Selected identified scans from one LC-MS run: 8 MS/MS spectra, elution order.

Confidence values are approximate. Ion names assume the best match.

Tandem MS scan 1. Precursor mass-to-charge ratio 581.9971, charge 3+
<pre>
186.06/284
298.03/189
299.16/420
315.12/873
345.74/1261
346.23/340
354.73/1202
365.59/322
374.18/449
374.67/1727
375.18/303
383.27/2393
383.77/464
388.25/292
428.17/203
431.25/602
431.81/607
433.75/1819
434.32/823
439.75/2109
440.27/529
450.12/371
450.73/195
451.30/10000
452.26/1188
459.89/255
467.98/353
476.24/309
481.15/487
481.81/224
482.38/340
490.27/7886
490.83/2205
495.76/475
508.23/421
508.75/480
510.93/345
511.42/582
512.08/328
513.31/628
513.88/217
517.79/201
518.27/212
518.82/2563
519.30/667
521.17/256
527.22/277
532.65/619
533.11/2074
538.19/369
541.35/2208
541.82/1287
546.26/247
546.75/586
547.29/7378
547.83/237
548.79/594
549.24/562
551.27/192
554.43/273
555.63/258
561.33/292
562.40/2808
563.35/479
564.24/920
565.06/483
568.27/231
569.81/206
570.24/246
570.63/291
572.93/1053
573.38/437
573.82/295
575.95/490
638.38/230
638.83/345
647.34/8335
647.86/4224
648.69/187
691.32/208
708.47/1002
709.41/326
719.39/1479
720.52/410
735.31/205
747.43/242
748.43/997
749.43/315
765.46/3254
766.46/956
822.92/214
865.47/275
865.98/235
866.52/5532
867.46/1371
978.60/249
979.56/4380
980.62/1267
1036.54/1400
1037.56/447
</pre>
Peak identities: y1 +K[+304.2071] (451.30), y3 +QE (708.47), y3++ (354.73), y4 +G (765.46), y4++ (383.27), y5++ +I (439.75), y6++ +F (513.31), b4 (719.39), b5 +F (866.52), b5++ (433.75), b6 +I (979.56), b6++ (490.27), b7 +G (1036.54), b7++ (518.82), b9++ +QE (647.34), y4-H2O (747.43), y4-NH3 (748.43), a3 or y2-H2O (562.40), y1 isotope (452.26), y3 isotope (709.41), b4 isotope (720.52), y4-NH3 isotope (749.43), y4 isotope (766.46), b5 isotope (867.46), b6 isotope (980.62), b7 isotope (1037.56)
Candidates: {"[+304.2071]-DLGEFIGQEK[+304.2071]": "very strong"}
Protein's organism: Streptomyces formicae

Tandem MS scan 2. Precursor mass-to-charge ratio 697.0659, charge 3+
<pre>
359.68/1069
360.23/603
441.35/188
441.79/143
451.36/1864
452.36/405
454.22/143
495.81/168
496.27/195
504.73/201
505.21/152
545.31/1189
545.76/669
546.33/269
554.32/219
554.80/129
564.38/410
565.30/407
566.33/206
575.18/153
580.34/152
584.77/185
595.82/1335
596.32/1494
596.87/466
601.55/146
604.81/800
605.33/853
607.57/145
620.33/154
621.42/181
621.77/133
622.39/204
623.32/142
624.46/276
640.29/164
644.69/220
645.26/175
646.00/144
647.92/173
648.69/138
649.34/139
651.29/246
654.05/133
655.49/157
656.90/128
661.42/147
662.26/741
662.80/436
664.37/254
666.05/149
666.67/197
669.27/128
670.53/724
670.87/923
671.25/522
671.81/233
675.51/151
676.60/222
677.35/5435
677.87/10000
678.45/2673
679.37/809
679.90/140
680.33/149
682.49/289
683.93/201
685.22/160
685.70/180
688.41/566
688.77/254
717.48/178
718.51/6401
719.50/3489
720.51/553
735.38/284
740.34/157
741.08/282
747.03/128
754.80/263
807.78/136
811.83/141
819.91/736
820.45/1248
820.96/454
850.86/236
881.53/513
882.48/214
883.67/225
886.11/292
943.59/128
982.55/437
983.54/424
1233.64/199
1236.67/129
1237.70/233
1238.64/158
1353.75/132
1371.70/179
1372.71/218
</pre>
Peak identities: y1 +K[+304.2071] (451.36), y2 +L (564.38), y4 +PG (718.51), y4++ (359.68), y5 +Y (881.53), y6 +T (982.55), b8++ (554.32), b9++ +T (604.81), b8-H2O++ (545.31), b9-H2O++ (595.82), b10-H2O++ or a4 (677.35), y1 isotope (452.36), y4 isotope (719.50), y5 isotope (882.48)
Candidates: {"[+304.2071]-TVAEAMTVTYPGLK[+304.2071]": "very strong"}
Protein's organism: Streptomyces formicae

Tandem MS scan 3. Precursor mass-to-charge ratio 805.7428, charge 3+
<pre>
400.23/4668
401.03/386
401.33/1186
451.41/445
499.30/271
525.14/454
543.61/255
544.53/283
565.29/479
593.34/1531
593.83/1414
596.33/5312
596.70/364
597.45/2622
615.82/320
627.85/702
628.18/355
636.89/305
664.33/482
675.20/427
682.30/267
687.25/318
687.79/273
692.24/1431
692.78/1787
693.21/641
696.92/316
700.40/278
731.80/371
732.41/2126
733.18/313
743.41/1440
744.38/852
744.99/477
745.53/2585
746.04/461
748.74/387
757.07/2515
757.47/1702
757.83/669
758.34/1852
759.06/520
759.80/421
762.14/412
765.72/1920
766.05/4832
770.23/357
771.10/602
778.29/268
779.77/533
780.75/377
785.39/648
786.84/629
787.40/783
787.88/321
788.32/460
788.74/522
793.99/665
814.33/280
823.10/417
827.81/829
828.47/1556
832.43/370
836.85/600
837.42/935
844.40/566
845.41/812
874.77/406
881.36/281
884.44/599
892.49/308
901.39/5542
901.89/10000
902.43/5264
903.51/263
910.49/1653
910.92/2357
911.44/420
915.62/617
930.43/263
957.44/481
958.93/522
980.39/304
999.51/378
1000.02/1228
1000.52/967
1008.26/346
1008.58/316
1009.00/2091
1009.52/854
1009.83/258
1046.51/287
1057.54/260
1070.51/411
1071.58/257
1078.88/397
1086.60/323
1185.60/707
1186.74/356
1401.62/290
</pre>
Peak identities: y4 (400.23), y5 +V (499.30), y6 +P (596.33), y7 +F (743.41), y8 +T (844.40), y9 +G (901.39), y12++ +SEL (615.82), b6 (957.44), b7 +E (1086.60), b8 +V (1185.60), b8++ (593.34), b10 +SE (1401.62), b11++ +L (758.34), b14++ +GTF (910.92), b16++ +PV (1009.00), y9-NH3 (884.44), b10-H2O++ (692.24), b13-H2O++ (827.81), b14-H2O++ (901.89), y4 isotope (401.03), y7 isotope (744.38), b8 isotope (1186.74)
Candidates: {"[+304.2071]-GYPDGYEVSELGTFPVPGAR": "very strong"}
Protein's organism: Streptomyces formicae

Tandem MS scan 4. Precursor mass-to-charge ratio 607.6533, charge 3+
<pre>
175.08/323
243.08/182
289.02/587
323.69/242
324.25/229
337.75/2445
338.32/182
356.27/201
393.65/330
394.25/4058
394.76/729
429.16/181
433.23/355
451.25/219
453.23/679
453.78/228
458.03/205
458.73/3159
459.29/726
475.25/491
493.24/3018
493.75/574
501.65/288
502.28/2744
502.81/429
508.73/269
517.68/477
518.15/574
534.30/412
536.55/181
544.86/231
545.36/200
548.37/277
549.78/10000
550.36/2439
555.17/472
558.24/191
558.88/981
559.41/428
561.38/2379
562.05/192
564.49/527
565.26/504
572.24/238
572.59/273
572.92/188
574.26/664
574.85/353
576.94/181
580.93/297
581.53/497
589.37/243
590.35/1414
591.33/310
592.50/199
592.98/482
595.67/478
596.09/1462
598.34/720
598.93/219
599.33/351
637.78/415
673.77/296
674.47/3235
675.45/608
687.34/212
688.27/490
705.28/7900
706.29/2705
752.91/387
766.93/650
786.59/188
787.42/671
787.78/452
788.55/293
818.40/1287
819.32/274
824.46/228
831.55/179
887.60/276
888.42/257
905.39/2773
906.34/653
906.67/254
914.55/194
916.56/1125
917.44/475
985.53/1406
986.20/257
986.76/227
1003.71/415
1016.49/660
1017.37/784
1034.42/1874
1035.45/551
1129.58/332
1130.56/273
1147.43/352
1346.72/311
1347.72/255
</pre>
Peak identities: y1 +R (175.08), y3 +WN (475.25), y4 +D (590.35), y5 +D (705.28), y6 +I (818.40), y7 +S (905.39), y7++ (453.23), y8 +E (1034.42), y9++ +L (574.26), b1 +[+304.2071]-Q (433.23), b2 +Q (561.38), b3 +L (674.47), b3++ (337.75), b4 +L (787.42), b4++ (394.25), b5 +E (916.56), b5++ (458.73), b6 +S (1003.71), b6++ (502.28), b7++ +I (558.88), b9 +DD (1346.72), b10++ +W (766.93), y4-H2O (572.24), y5-H2O (687.34), y5-NH3 (688.27), y8-H2O (1016.49), y9-H2O (1129.58), b6-H2O (985.53), b6-H2O++ (493.24), b7-H2O++ (549.78), y4 isotope (591.33), b3 isotope (675.45), y5 isotope (706.29), y6 isotope (819.32), y7 isotope (906.34), b5 isotope (917.44), y8 isotope (1035.45), b9 isotope (1347.72)
Candidates: {"[+304.2071]-QQLLESIDDWNR": "very strong"}
Protein's organism: Streptomyces formicae

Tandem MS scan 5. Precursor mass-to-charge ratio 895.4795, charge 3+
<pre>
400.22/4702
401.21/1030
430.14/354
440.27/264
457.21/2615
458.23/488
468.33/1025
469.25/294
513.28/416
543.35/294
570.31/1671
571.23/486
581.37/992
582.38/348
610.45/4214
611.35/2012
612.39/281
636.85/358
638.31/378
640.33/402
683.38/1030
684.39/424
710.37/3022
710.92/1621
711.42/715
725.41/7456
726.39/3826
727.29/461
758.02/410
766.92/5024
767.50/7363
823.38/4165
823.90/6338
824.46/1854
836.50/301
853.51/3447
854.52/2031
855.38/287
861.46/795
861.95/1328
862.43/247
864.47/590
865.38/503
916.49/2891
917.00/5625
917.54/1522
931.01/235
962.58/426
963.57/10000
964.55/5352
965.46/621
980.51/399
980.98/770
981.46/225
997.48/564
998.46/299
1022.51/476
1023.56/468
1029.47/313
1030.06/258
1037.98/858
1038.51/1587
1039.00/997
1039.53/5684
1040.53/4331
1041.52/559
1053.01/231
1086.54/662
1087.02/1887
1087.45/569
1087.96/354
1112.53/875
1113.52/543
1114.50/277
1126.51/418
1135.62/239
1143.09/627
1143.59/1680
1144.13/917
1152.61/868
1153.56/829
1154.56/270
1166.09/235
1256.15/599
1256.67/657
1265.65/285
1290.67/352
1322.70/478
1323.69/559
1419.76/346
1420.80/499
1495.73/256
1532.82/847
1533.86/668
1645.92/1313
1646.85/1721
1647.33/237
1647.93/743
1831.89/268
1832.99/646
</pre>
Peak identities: y3 +PQR (400.22), y4 +L (513.28), y6 +DP (725.41), y7 +Q (853.51), y8 +W (1039.53), y9 +L (1152.61), y10 +L (1265.65), y14++ (861.95), b1 +[+304.2071]-Y (468.33), b2 +L (581.37), b3 +G (638.31), b5 +PE (864.47), b6 +V (963.57), b9 +PTE (1290.67), b10 +E (1419.76), b10++ (710.37), b11 +L (1532.82), b11++ (766.92), b12 +L (1645.92), b12++ (823.90), b13 +W (1831.89), b13++ (916.49), b14++ +Q (980.51), b15++ +D (1038.51), b16++ +P (1087.02), b17++ +L (1143.09), y8-NH3 (1022.51), y9-NH3 (1135.62), b11-H2O++ (758.02), a1 (440.27), y5 or a3 (610.45), y3 isotope (401.21), b1 isotope (469.25), b2 isotope (582.38), y6 isotope (726.39), y7 isotope (854.52), b6 isotope (964.55), y8 isotope (1040.53), b11 isotope (1533.86)
Candidates: {"[+304.2071]-YLGPEVPTEELLWQDPLPQR": "very strong"}
Protein's organism: Streptomyces formicae

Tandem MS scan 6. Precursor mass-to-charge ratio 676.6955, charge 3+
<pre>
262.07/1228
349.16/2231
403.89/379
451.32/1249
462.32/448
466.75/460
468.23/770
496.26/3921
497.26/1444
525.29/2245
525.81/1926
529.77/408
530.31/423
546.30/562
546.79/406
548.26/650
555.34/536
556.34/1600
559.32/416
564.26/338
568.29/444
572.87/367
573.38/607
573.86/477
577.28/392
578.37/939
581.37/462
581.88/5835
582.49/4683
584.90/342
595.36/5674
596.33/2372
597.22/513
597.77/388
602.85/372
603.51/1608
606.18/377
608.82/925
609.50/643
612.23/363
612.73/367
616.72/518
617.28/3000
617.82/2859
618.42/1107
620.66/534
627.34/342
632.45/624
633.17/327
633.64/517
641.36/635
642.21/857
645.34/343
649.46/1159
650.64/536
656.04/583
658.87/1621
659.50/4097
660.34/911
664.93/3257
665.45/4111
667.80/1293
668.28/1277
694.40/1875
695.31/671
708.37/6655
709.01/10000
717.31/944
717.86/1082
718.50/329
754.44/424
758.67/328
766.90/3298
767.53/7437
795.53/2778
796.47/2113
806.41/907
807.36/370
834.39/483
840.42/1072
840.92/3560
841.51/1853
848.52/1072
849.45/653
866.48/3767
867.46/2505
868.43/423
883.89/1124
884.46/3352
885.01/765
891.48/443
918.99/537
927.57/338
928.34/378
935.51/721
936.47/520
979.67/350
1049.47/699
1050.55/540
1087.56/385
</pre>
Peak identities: y2 +SR (262.07), y3 +S (349.16), y4 +F (496.26), y5 +V (595.36), y6 +V (694.40), y7 +T (795.53), y8 +A (866.48), y9 +L (979.67), b2 +[+304.2071]-SW (578.37), b4 +VE (806.41), b5 +E (935.51), b6 +N (1049.47), b6++ (525.29), b7++ +L (581.88), b8++ +A (617.28), b11++ +TVV (766.90), b12++ +F (840.92), b13++ +S (884.46), y5-H2O (577.28), y8-H2O (848.52), b9-H2O++ (658.87), b10-H2O++ (708.37), a3 (649.46), y4 isotope (497.26), y5 isotope (596.33), y6 isotope (695.31), b4 isotope (807.36), y8 isotope (867.46), b5 isotope (936.47), b6 isotope (1050.55)
Candidates: {"[+304.2071]-SWVEENLATVVFSSR": "very strong"}
Protein's organism: Streptomyces formicae

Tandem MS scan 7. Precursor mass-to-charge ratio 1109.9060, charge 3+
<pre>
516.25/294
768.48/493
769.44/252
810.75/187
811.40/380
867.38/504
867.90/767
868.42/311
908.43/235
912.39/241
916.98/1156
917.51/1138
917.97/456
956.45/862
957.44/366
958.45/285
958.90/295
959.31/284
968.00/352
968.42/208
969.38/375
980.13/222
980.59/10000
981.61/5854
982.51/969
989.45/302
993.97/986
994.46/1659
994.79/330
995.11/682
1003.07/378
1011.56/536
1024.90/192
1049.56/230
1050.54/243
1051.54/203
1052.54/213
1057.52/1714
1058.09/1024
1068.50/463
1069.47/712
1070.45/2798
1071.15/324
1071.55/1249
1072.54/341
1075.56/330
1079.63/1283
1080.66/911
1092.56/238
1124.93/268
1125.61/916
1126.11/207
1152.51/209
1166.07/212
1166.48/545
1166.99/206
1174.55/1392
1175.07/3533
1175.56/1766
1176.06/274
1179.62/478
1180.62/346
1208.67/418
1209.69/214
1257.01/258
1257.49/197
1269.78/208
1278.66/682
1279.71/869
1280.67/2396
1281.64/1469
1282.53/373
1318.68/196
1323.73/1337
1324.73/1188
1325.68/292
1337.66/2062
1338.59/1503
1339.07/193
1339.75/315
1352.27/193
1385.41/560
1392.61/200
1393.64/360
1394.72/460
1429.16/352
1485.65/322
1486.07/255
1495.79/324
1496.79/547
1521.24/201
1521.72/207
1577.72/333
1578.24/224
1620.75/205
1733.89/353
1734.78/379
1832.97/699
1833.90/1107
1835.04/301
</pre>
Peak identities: y7 (768.48), y9 +PD (980.59), y10 +V (1079.63), y11 +E (1208.67), y12 +D (1323.73), y13 +A (1394.72), y14 +T (1495.79), b5 (956.45), b6 +N (1070.45), b8 +PL (1280.67), b9 +G (1337.66), b11 +PW (1620.75), b12 +L (1733.89), b13 +V (1832.97), b13++ (916.98), b15++ +TA (1003.07), b18++ +DEV (1175.07), b6-H2O (1052.54), b15-H2O++ (993.97), y7 isotope (769.44), b5 isotope (957.44), y9 isotope (981.61), y10 isotope (1080.66), y11 isotope (1209.69), b8 isotope (1281.64), y12 isotope (1324.73), b9 isotope (1338.59), b12 isotope (1734.78)
Candidates: {"[+304.2071]-NC[+57.0215]ETFNPLGPWLVTADEVPDPQALALR": "very strong"}
Protein's organism: Streptomyces formicae

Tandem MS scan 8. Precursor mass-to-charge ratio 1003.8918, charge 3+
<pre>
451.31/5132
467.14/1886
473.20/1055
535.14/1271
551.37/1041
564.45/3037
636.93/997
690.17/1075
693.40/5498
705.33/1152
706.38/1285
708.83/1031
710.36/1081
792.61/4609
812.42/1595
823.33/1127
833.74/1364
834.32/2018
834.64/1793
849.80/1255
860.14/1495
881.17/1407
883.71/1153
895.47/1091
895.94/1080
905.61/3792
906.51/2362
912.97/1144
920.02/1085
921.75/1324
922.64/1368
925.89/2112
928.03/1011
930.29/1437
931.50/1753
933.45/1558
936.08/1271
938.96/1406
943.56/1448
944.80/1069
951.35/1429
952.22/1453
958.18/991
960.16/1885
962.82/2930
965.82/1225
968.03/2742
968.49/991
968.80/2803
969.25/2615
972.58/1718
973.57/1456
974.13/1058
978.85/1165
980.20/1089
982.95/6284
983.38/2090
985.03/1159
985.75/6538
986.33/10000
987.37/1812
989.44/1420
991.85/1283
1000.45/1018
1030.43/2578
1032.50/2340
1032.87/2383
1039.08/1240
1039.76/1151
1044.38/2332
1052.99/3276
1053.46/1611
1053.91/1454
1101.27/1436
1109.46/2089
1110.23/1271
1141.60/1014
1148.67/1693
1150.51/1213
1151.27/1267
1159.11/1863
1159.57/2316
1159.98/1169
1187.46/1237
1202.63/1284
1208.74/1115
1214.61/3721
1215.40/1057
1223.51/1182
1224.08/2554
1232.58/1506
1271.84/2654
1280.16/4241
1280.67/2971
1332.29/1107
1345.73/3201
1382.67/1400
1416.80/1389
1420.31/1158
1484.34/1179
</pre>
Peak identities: y1 +K[+304.2071] (451.31), y2 +L (564.45), y3 +E (693.40), y4 +V (792.61), y5 +I (905.61), y8 +SGV (1148.67), y17++ (1039.08), b4 (706.38), b7 +GAV (933.45), b8 +V (1032.50), b11 +SLI (1345.73), b12 +A (1416.80), b16++ (931.50), b19++ +SGV (1052.99), b21++ +IV (1159.11), b23++ +EL (1280.16), b22-H2O++ or b10-H2O (1214.61), y5 isotope (906.51)
Candidates: {"[+304.2071]-SAENGAVVSLIADDNTSGVIVELK[+304.2071]": "very strong"}
Protein's organism: Streptomyces formicae

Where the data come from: The sample material stems from Streptomyces formicae. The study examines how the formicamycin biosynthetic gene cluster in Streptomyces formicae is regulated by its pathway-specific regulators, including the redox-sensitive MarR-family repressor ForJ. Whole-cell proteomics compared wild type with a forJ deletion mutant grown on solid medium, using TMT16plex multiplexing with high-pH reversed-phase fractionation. Experimental condition: material: whole-cell biomass; medium: SFM agar; time: 5 days growth. Digested with trypsin. Acquisition details: instrument Orbitrap Eclipse, fragmentation CID. Fragments were measured at unit resolution, so match them within 0.5 m/z.